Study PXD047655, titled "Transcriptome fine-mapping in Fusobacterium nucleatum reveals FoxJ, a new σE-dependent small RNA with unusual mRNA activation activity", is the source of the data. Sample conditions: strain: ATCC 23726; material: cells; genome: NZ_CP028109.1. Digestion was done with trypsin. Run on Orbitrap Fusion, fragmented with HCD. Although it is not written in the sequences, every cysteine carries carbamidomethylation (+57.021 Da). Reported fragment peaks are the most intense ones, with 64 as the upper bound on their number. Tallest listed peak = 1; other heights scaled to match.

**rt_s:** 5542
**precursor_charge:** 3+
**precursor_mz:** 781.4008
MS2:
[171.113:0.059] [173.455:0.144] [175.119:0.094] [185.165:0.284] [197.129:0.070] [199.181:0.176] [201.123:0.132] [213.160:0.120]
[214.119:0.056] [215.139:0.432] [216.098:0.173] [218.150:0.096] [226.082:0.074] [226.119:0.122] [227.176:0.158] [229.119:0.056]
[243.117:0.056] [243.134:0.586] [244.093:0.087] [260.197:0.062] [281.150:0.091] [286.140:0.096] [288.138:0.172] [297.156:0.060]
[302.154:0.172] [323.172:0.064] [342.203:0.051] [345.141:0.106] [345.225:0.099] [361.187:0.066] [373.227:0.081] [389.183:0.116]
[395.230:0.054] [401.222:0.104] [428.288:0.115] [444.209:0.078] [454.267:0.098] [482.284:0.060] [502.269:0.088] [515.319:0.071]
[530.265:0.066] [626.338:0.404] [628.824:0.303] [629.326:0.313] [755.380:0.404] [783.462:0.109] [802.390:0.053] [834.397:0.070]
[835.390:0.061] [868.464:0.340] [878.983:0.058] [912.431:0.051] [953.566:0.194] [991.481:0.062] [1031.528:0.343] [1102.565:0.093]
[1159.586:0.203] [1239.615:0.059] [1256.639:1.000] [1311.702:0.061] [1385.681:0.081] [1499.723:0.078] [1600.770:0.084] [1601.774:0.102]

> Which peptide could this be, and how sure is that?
{"LEVGMIVTNEPGAYIEGSHGIR": "confident"}

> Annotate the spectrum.
mz,ion
175.12,y1
345.23,y3
482.28,y4
626.34,y6
755.38,y7
868.46,y8
1031.53,y9
1102.57,y10
1159.59,y11
1256.64,y12
628.82,y12++
1385.68,y13
1499.72,y14
1600.77,y15
243.13,b2
342.20,b3
530.27,b5
1239.62,y12-NH3
215.14,a2
502.27,a5
171.11,int(GI)
185.17,int(IV-CO)
201.12,int(VT)
213.16,int(IV)
216.10,int(TN)
226.08,int(NE-H2O)
226.12,int(PGA)
229.12,int(EV)
244.09,int(NE)
286.14,int(EVG)
288.14,int(VGM)
302.15,int(GMI)
345.14,int(TNE)
389.18,int(PGAY)
401.22,int(VGMI)
444.21,int(VTNE)
629.33,y12++ isotope
1601.77,y15 isotope